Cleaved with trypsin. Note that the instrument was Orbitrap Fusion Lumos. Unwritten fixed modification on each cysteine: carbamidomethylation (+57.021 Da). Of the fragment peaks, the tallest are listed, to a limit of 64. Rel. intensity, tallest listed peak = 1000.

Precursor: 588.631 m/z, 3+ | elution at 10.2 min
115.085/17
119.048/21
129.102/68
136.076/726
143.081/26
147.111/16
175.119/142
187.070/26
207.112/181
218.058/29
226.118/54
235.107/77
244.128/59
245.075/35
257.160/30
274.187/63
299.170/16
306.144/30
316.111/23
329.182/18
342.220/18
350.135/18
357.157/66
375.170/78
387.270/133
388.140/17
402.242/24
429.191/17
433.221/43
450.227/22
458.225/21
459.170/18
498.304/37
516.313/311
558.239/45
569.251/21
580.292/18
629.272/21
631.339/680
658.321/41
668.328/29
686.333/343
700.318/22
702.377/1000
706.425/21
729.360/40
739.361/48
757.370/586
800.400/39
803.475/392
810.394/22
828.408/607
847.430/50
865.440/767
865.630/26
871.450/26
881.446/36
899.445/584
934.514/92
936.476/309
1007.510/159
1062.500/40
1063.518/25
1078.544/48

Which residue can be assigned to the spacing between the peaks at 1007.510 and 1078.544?
The peaks are 71.034 apart, matching alanine (A) with residue mass 71.037.

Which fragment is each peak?
115.085 internal AA-CO, 136.076 immonium Y, 143.081 internal AA, 175.119 y1, 187.070 internal AD, 207.112 internal AY-CO, 235.107 internal AY, 245.075 internal DE, 257.160 y2-NH3, 274.187 y2, 306.144 internal AAY, 316.111 internal ADE, 329.182 b3, 350.135 internal YAD, 387.270 y3, 433.221 y7++, 450.227 b9++, 458.225 b4, 459.170 internal AEEE, 498.304 y4-H2O, 516.313 y4, 569.251 b5-H2O, 631.339 y5, 668.328 b6-H2O, 686.333 b6, 702.377 y6, 739.361 b7-H2O, 757.370 b7, 810.394 b8-H2O, 828.408 b8, 847.430 y7-H2O, 865.440 y7, 871.450 a9, 899.445 b9, 936.476 y8, 1007.510 y9, 1062.500 b10, 1078.544 y10

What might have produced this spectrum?
KAEEEVAAAYADELVR, 0.99
Probable second peptide in the scan: DKMPGTFLLR, 2+, precursor 589.32. Ions: 244.128 b2, 375.170 b3, 706.425 y6, 803.475 y7, 934.514 y8